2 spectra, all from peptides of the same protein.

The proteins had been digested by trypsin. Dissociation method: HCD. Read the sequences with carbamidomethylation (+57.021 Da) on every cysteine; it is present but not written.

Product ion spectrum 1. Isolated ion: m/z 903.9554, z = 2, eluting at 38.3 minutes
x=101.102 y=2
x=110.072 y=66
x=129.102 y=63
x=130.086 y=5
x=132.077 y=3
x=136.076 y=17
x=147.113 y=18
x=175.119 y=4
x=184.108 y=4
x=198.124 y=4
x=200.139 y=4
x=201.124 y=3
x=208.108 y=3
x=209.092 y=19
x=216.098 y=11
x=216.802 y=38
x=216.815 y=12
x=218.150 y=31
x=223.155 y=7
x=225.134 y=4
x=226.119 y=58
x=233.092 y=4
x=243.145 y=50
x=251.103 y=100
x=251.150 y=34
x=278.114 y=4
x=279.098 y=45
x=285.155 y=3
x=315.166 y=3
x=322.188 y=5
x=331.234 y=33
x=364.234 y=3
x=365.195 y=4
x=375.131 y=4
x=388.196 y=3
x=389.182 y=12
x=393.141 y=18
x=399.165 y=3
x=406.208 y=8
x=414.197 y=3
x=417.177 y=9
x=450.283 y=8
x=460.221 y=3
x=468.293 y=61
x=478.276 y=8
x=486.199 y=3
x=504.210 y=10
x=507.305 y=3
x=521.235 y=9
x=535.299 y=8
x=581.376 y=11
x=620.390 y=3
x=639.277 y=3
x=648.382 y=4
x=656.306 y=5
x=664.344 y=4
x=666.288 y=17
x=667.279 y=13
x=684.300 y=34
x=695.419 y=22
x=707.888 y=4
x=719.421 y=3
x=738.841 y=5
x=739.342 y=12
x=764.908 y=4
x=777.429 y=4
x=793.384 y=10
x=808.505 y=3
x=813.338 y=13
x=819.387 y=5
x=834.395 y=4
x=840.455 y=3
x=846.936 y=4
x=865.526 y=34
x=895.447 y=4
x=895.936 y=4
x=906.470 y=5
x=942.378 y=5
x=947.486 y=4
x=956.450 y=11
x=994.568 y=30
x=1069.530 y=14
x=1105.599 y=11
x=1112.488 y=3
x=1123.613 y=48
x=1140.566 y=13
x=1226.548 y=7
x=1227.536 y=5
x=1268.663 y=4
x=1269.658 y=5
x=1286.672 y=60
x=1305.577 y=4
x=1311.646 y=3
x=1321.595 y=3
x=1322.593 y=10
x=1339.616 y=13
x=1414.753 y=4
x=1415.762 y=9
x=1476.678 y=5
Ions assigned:
y1 +K	147.113
y2 +A	218.150
y3 +L	331.234
y4 +H	468.293
y5 +I	581.376
y6 +N	695.419
y7 +I	808.505
y8 +G	865.526
y9 +E	994.568
y10 +E	1123.613
y11 +Y	1286.672
y12^2+ +K	707.888
y13^2+ +N	764.908
b2 +DY	279.098
b3 +N	393.141
b4 +K	521.235
b5 +Y	684.300
b6 +E	813.338
b7 +E	942.378
b9 +GI	1112.488
b11 +NI	1339.616
b12 +H	1476.678
b12^2+	738.841
y1-H2O	129.102
y1-NH3	130.086
y2-H2O	200.139
y2-NH3	201.124
y4-H2O	450.283
y10-H2O	1105.599
y11-H2O	1268.663
y11-NH3	1269.658
b3-H2O	375.131
b4-NH3	504.210
b5-H2O	666.288
b5-NH3	667.279
b11-H2O	1321.595
b11-NH3	1322.593
a2	251.103
a5	656.306
parent-NH3^2+	895.447
internal-IH-CO	223.155
internal-NK	243.145
internal-IH	251.150
internal-YN	278.114
internal-GIN	285.155
internal-HLA	322.188
internal-IHL	364.234
internal-NIH	365.195
internal-YNK	406.208
internal-EGIN	414.197
internal-INIH	478.276
imm H	110.072
imm Y	136.076
Possible identities:
1) DYNKYEEGINIHLAK, almost certain

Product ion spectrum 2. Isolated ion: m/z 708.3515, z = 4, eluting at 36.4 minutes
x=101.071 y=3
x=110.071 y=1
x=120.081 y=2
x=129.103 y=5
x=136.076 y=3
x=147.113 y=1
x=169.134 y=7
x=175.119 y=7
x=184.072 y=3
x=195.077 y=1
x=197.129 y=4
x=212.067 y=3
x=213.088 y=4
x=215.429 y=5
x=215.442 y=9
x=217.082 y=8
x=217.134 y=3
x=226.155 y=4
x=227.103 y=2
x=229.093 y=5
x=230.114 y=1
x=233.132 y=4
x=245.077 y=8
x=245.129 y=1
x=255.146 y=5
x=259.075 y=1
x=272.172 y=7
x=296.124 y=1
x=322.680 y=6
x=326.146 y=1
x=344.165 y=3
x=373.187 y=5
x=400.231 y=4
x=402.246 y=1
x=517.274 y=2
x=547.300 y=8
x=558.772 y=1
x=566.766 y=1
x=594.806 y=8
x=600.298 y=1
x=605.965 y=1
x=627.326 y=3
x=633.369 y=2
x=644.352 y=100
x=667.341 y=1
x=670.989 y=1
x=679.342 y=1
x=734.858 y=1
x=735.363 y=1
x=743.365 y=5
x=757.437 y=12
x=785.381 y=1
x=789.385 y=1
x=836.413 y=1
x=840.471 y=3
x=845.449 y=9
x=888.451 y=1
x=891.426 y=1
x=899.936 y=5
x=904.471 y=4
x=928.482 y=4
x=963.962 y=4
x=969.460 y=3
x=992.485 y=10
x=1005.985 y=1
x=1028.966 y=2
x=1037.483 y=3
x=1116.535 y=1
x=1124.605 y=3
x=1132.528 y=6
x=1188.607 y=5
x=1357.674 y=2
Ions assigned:
y1 +R	175.119
y2 +P	272.172
y3 +Q	400.231
y4 +F	547.300
y5 +P	644.352
y5^2+	322.680
y6 +I	757.437
y7 +M[+15.9949]	904.471
b2 +DE	245.077
b6	743.365
b8 +PE	969.460
b9 +Y	1132.528
b9^2+	566.766
b11 +PK	1357.674
b11^2+	679.342
b13^2+ +PD	785.381
b15^2+ +TQ	899.936
b15^3+	600.298
b16^2+ +Q	963.962
b17^2+ +M[+15.9949]	1037.483
y2-NH3	255.146
y5-NH3	627.326
y7-CH4SO	840.471
b15-NH3^2+	891.426
b17-NH3^2+	1028.966
a2	217.082
internal-PD	213.088
internal-PF-CO	217.134
internal-KP	226.155
internal-PE	227.103
internal-TQ	230.114
internal-PF	245.129
internal-PFQ	373.187
internal-PKPDTQ	667.341
imm Q	101.071
imm F	120.081
imm Y	136.076
Possible identities:
1) DEVDRKPEYPKPDTQQM[+15.9949]IPFQPR, almost certain
Likely interfering peptide: NNPVM[+15.9949]SLQDQVR (2+, m/z 708.85): b2 229.093, b3 326.146, y3 402.246, y4 517.274, y7 845.449, y8 992.485, y10 1188.607

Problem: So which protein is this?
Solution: Cleavage stimulation factor subunit 3 (CSTF3, Q12996, Homo sapiens).

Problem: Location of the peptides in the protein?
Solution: DYNKYEEGINIHLAK (189-203), DEVDRKPEYPKPDTQQMIPFQPR (573-595).

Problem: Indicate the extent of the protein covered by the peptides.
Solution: The coverage comes to 38 of 717 residues, or 5%.